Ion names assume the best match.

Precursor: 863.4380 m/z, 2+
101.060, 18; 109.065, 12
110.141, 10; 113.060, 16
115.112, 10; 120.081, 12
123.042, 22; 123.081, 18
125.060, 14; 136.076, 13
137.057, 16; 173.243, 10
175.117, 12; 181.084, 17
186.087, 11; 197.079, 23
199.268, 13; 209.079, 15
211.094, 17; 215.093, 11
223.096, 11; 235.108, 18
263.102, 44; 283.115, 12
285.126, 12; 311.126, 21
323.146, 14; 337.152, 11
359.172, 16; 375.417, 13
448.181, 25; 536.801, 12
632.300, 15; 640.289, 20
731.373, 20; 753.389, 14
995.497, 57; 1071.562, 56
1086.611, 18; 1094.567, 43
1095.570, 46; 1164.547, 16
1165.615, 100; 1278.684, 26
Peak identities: {"120.08": "F immonium", "136.08": "Y immonium", "186.09": "internal GQ", "235.11": "a2", "263.10": "b2", "448.18": "b4", "632.30": "b6", "640.29": "y5", "731.37": "b7", "995.50": "y8", "1094.57": "y9", "1095.57": "y9 M+1", "1165.62": "y10", "1278.68": "y11"}
Possible peptides:
  DFGQLAVELLDQSYK, probability 99%
Mods: none | Elemental formula: C78H120N18O26 | Precursor neutral mass: 1724.861 Da | Order taken from the database: D1-F2, G3-Q4, E8-L10, D11-K15

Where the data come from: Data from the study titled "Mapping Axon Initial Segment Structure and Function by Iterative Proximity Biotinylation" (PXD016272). The sample comes from Rattus norvegicus. Sample conditions: strain: Sprague-Dawley; material: primary hippocampal neurons; extract: streptavidin pull-down of biotinylated proteins. The peptides result from digestion with trypsin. Precursor fragmentation: HCD.